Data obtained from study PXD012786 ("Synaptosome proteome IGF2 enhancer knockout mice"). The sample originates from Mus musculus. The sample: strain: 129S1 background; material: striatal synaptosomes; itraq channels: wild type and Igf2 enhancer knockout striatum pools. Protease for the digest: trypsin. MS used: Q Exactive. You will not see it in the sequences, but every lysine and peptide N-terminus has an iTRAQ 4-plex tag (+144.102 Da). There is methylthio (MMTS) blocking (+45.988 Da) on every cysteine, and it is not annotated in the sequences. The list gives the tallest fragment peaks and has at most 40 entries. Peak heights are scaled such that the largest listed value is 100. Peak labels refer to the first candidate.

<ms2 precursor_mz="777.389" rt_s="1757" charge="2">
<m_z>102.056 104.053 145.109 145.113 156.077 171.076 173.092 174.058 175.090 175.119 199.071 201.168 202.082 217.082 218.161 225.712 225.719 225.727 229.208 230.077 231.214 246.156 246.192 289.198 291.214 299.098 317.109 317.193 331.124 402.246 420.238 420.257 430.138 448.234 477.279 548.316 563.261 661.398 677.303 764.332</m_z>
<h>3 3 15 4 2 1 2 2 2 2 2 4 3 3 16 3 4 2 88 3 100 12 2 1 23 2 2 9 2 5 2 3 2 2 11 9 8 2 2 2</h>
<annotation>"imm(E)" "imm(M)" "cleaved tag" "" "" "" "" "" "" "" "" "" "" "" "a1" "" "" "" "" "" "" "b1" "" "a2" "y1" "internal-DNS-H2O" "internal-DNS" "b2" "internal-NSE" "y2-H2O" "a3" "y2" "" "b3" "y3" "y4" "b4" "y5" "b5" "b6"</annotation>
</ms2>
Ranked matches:
1. TAMDNSEIAGEK 99%
Molecular formula: C58[13C]6H108N16[15N]2O24S; Monoisotopic mass: 1552.7647 Da; Backbone bonds with an ion: 11 of 11; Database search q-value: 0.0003; Organism: Mus musculus; Precursor neutral mass: 1552.763 Da